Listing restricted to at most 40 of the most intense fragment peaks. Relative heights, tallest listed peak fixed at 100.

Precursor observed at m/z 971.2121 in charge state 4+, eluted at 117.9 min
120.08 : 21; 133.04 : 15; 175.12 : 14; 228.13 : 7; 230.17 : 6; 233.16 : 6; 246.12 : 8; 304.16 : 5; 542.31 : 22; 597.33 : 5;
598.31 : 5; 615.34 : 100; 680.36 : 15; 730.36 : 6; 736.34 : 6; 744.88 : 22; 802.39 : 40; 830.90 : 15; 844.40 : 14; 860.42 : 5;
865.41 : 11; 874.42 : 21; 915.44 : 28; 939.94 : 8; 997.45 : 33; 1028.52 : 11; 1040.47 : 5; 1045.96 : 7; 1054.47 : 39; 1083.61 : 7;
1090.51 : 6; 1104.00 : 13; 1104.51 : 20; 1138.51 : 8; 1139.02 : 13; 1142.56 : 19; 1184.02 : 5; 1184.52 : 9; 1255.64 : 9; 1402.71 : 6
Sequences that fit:
1. (+229.16)-FFK(+229.16)SDFEEN(+0.98)GSMDNVC(+57.02)LFLNLANDPTIER: confident
PTMs: a TMT 6/10/11-plex tag on the N-terminus, a TMT 6/10/11-plex tag on K3, deamidation on N9 and carbamidomethylation on C16 | Molecular formula: C166[13C]8H263N39[15N]2O55S2 | Error: -12.9 ppm | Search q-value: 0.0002 | Protein match: V-type proton ATPase subunit B, brain isoform (Atp6v1b2, P62814) | Location: 243-271 | Measured neutral mass: 3880.819 Da | Order not fixed by the main ion series: F1-D5, F6-E7, P25-I27
Labelled peaks:
imm F	120.08
imm C(cam)	133.04
y1	175.12
int LN	228.13
tag ion	230.17
y2	304.16
b5^2	542.31
y5-H2O	597.33
y5-NH3	598.31
y5	615.34
b7^2	680.36
y6	730.36
b8^2	744.88
b9^2	802.39
b10^2	830.90
y7	844.40
b11-H2O^2	865.41
b11^2	874.42
y8	915.44
b12^2	939.94
b13^2	997.45
y9	1028.52
b14-NH3^2	1045.96
b14^2	1054.47
b5	1083.61
b15^2	1104.00
b15^2+i	1104.51
y10	1142.56
b16^2	1184.02
b16^2+i	1184.52
y11	1255.64
y12	1402.71

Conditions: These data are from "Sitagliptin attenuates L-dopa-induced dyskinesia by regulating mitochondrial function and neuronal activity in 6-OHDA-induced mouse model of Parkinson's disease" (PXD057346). The sample comes from Mus musculus. Recorded for this sample: run type: fraction series; material: striatum; mixed conditions: vehicle + L-dopa and sitagliptin + L-dopa; fraction: fraction 07. Protein cleavage by trypsin. MS/MS on Orbitrap Exploris 240, fragmentation by HCD.